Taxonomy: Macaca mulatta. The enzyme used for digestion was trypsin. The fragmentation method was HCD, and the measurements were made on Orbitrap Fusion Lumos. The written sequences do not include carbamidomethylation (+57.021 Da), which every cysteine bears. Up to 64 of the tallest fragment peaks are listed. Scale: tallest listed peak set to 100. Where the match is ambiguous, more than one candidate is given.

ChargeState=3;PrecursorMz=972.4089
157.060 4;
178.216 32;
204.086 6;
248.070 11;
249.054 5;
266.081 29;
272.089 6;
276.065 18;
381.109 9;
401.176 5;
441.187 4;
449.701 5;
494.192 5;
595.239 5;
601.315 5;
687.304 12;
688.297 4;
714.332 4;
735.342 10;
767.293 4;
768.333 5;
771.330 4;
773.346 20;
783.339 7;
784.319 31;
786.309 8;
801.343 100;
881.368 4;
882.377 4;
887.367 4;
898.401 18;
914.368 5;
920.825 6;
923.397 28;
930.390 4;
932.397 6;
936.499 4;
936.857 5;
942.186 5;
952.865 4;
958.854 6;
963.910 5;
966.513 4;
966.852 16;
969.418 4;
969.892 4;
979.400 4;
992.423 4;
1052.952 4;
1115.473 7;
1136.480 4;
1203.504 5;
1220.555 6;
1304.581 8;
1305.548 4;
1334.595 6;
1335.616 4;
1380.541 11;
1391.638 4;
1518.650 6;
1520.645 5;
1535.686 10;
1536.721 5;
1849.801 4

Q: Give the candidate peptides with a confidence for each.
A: QRQCNNPPPQNGGSPCSGPASETLDCS
Reliability: near certain, 99%

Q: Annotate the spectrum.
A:
y(2)-H2O 248.07
y(2) 266.08
internal DC 276.07
y(3) 381.11
b(6)^2+ 401.18
b(7)-NH3^2+ 441.19
b(7)^2+ 449.70
y(4) 494.19
y(5) 595.24
b(5) 687.30
b(14)^2+ 768.33
a(6) 773.35
b(6)-H2O 783.34
b(6)-NH3 784.32
b(6) 801.34
b(7)-NH3 881.37
b(7)-NH3 13C 882.38
b(7) 898.40
y(9) 979.40
b(20)^2+ 1052.95
b(10) 1220.56
b(11) 1334.60
y(13) 1380.54
b(12) 1391.64
b(14)-NH3 1518.65
b(14) 1535.69

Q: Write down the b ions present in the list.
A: b5, b6, b7, b10, b11, b12, b14 and b20.